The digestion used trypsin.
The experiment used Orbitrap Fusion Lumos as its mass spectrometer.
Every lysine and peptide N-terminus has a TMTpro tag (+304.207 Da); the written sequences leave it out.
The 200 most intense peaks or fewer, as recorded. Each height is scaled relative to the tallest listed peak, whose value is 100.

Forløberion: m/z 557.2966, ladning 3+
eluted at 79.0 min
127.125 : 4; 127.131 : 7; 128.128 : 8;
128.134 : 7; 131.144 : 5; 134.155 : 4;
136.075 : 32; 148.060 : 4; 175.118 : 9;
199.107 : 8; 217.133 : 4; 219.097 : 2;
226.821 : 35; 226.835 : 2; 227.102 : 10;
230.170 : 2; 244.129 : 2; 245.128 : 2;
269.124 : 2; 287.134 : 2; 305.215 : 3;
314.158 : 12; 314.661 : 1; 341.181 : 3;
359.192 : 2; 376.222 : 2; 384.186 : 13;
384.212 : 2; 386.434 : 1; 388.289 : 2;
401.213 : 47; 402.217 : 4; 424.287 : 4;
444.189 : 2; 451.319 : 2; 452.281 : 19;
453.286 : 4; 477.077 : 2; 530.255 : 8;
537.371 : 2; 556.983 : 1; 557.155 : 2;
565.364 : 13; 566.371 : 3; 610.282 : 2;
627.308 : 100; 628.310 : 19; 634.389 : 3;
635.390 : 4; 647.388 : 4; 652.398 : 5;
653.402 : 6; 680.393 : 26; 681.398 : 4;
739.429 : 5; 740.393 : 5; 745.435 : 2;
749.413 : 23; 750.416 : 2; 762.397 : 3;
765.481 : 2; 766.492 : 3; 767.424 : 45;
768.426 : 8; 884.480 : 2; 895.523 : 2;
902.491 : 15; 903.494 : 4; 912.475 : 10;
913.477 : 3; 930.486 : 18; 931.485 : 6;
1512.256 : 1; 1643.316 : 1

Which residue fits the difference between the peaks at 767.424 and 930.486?
Peak-to-peak difference 163.062; matches tyrosine (Y), residue mass 163.063.

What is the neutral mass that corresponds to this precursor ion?
Computed: 1668.868 Da. Method: (m/z − 1.00728) × 3.

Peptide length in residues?
Its length is 11 residues.

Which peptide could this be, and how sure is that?
FLDSYIPEPER
Reliability: 99%
Other candidates: -

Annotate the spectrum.
* 127.13 = reporter ion
* 127.13 = reporter ion
* 128.13 = reporter ion
* 128.13 = reporter ion
* 131.14 = reporter ion
* 134.16 = reporter ion
* 136.08 = Imm-Y
* 175.12 = y1
* 199.11 = internal PE-CO
* 227.10 = internal PE
* 287.13 = y2-NH3
* 305.22 = cleaved tag
* 314.16 = y5(2+)
* 314.66 = y5(2+) isotope
* 384.19 = y3-NH3
* 401.21 = y3
* 402.22 = y3 isotope
* 424.29 = a1
* 452.28 = b1
* 453.29 = b1 isotope
* 530.26 = y4
* 537.37 = a2
* 565.36 = b2
* 566.37 = b2 isotope
* 610.28 = y5-NH3
* 627.31 = y5
* 628.31 = y5 isotope
* 652.40 = a3
* 680.39 = b3
* 681.40 = b3 isotope
* 739.43 = a4
* 740.39 = y6
* 749.41 = b4-H2O
* 750.42 = b4-H2O isotope
* 767.42 = b4
* 768.43 = b4 isotope
* 902.49 = a5
* 903.49 = a5 isotope
* 912.48 = b5-H2O
* 913.48 = b5-H2O isotope
* 930.49 = b5
* 931.49 = b5 isotope

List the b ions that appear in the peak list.
b1, b2, b3, b4 and b5.